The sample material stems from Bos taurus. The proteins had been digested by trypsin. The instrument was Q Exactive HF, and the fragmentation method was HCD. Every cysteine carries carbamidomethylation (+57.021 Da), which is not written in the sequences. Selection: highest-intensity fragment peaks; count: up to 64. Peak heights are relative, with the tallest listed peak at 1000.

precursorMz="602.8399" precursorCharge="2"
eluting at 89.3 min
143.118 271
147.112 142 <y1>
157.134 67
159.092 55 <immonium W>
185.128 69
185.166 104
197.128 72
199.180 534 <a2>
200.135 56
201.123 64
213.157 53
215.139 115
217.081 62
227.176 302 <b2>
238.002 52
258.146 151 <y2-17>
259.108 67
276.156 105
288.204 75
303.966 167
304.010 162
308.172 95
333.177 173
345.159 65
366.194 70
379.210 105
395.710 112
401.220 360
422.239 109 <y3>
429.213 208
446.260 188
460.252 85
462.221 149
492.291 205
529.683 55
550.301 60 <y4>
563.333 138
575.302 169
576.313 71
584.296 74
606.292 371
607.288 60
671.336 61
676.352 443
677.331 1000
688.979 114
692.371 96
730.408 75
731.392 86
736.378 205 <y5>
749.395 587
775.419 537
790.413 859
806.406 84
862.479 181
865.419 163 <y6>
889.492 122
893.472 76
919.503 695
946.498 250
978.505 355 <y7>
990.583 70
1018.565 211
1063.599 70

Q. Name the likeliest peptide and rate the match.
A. LLLEWQFQK
Posterior probability: 99%
Also possible: none close
Likely interfering peptide: VAHALAEGLGVIACIGEK, charge 3, m/z 603.33; its peaks: y2 276.156, b3 308.172, y3 333.177, b4 379.210, y4 446.260, b5 492.291, b6 563.333, y5 606.292, y6 677.331, b7 692.371, b8 749.395, y7 790.413, b9 862.479, b10 919.503, y9 946.498, b11 1018.565